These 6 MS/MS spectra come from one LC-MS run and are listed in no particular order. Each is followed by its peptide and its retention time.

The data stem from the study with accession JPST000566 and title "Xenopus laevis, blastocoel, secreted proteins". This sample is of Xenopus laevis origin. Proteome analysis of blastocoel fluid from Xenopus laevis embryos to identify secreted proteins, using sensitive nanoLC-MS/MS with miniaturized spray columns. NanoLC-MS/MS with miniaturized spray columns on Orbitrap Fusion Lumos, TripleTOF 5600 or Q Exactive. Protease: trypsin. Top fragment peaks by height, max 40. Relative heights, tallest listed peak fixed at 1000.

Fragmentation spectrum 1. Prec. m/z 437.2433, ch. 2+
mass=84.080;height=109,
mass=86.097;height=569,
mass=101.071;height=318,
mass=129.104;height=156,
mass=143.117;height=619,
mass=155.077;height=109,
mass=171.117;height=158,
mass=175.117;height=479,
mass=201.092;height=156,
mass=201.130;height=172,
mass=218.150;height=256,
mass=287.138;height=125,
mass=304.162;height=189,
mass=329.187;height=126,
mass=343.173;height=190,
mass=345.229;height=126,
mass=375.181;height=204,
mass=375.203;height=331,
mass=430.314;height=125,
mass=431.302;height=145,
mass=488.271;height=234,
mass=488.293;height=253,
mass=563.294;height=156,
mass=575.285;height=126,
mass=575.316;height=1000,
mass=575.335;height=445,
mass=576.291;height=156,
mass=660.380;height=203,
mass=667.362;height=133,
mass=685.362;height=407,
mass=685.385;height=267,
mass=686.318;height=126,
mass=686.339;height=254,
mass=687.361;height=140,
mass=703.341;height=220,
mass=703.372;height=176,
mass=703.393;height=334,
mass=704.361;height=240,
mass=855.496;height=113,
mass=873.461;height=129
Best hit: GLQSLAER, confident, 99%
Peak annotations:
86.097 → imm(L/I)
101.071 → imm(Q)
143.117 → a2
171.117 → b2
175.117 → y1
287.138 → y2-NH3
304.162 → y2
329.187 → int(LQS)
343.173 → y6-H2O++
375.203 → y3
488.293 → y4
575.316 → y5
685.362 → y6-H2O
686.339 → y6-NH3
703.372 → y6
tR = 132.2 min

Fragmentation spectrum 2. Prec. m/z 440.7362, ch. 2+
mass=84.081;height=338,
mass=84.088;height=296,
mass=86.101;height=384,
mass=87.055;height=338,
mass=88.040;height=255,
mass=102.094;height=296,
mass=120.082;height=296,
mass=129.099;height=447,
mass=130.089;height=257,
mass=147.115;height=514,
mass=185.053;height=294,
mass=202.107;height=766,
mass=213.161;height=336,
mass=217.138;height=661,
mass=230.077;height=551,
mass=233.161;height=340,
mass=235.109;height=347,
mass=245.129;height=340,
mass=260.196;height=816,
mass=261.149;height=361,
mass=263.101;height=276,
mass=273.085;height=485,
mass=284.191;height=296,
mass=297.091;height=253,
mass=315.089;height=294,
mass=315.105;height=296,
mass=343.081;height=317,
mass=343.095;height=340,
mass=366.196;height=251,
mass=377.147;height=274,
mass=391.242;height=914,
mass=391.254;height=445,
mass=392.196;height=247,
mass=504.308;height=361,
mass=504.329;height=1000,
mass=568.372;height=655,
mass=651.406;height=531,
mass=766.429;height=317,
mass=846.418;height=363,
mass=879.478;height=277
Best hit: NDFIMLK, confident, 99%
Peak annotations:
84.081 → imm(K-NH3)
87.055 → a1
88.040 → imm(D)
120.082 → imm(F)
130.089 → y1-NH3
147.115 → y1
230.077 → b2
260.196 → y2
377.147 → b3
391.242 → y3
504.329 → y4
651.406 → y5
766.429 → y6
tR = 138.9 min

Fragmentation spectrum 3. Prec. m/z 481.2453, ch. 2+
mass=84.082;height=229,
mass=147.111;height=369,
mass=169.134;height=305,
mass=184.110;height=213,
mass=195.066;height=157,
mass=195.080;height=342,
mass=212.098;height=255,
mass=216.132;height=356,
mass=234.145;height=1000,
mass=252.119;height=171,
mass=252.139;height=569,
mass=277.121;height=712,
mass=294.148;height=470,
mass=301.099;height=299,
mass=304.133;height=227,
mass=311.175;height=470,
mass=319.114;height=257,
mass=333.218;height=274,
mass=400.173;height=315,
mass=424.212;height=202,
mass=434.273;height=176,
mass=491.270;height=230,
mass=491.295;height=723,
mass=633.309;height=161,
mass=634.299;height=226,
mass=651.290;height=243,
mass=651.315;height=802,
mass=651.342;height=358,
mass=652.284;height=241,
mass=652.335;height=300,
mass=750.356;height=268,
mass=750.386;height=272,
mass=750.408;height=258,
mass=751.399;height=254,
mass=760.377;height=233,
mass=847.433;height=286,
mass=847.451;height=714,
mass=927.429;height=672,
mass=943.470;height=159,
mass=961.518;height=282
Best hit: NPVC(cam)GTVSK, confident, 99%
Peak annotations:
84.082 → imm(K-NH3)
147.111 → y1
184.110 → a2
195.080 → b2-NH3
212.098 → b2
216.132 → y2-H2O
234.145 → y2
294.148 → b3-NH3
311.175 → b3
333.218 → y3
424.212 → y8++
434.273 → y4
491.270 → y5
633.309 → y6-H2O
634.299 → y6-NH3
651.315 → y6
750.386 → y7
751.399 → y7 isotope
847.433 → y8
tR = 114.4 min

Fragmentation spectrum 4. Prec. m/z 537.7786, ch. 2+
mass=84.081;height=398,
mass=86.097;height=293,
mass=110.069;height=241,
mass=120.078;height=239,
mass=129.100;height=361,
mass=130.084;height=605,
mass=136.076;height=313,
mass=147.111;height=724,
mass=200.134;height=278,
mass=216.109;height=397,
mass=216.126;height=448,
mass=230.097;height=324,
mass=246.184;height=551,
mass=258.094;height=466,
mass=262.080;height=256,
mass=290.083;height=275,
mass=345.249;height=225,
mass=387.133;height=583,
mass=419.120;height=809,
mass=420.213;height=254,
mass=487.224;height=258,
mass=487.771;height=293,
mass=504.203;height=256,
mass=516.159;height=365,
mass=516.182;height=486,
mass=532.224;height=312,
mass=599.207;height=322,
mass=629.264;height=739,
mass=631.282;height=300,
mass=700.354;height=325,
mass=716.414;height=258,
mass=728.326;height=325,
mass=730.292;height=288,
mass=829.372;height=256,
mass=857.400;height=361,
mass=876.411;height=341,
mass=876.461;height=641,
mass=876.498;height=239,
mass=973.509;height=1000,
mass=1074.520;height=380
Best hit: TPC(cam)EEIVVK, confident, 99%
Peak annotations:
84.081 → imm(K-NH3)
86.097 → imm(L/I)
129.100 → y1-H2O
130.084 → y1-NH3
147.111 → y1
246.184 → y2
345.249 → y3
387.133 → int(PC(cam)E)
419.120 → int(C(cam)EE)
516.182 → int(PC(cam)EE)
599.207 → b5-H2O
629.264 → int(PC(cam)EEI)
716.414 → y6
728.326 → int(PC(cam)EEIV)
730.292 → b6
829.372 → b7
876.461 → y7
973.509 → y8
tR = 133.6 min

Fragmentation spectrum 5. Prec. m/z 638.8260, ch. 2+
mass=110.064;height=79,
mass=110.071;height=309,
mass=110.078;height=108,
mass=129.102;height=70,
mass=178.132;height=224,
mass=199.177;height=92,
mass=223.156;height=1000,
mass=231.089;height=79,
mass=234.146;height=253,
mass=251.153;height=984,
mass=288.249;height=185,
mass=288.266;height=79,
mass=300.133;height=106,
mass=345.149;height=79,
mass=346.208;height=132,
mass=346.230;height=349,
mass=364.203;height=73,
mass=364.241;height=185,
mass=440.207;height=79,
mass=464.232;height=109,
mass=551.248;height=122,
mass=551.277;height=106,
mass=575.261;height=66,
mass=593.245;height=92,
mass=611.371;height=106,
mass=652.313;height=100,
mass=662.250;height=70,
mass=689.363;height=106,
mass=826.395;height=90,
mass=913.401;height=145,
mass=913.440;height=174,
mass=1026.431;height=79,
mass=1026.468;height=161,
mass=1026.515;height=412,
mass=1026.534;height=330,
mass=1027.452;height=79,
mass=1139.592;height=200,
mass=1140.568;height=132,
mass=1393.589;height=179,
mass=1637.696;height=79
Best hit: HLISSSTSTESK, confident, 99%
Peak annotations:
110.071 → imm(H)
129.102 → y1-H2O
223.156 → a2
234.146 → y2
251.153 → b2
346.230 → b3-H2O
364.241 → b3
464.232 → y4
551.277 → y5
652.313 → y6
826.395 → y8
913.401 → y9
1026.515 → y10
1139.592 → y11
tR = 112.4 min

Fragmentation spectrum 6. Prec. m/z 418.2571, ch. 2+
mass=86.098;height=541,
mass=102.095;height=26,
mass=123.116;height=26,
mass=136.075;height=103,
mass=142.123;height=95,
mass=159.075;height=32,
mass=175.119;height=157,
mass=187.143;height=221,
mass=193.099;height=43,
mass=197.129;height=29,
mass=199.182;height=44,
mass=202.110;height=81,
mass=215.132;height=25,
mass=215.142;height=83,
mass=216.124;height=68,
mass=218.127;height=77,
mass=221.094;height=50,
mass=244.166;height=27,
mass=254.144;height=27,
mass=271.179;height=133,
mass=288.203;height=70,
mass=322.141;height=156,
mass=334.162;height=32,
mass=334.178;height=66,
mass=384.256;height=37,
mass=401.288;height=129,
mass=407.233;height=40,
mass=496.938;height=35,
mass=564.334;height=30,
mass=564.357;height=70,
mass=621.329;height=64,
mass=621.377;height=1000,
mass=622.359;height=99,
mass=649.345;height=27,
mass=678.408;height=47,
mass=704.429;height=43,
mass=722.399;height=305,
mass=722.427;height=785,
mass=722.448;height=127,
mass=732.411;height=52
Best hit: ITGYIIR, confident, 99%
Peak annotations:
86.098 → imm(L/I)
136.075 → imm(Y)
159.075 → int(TG)
175.119 → y1
187.143 → a2
193.099 → int(GY-CO)
197.129 → b2-H2O
215.142 → b2
221.094 → int(GY)
244.166 → a3
254.144 → b3-H2O
271.179 → y2-NH3
288.203 → y2
322.141 → int(TGY)
334.178 → int(GYI)
384.256 → y3-NH3
401.288 → y3
564.357 → y4
621.377 → y5
704.429 → y6-H2O
722.427 → y6
tR = 135.7 min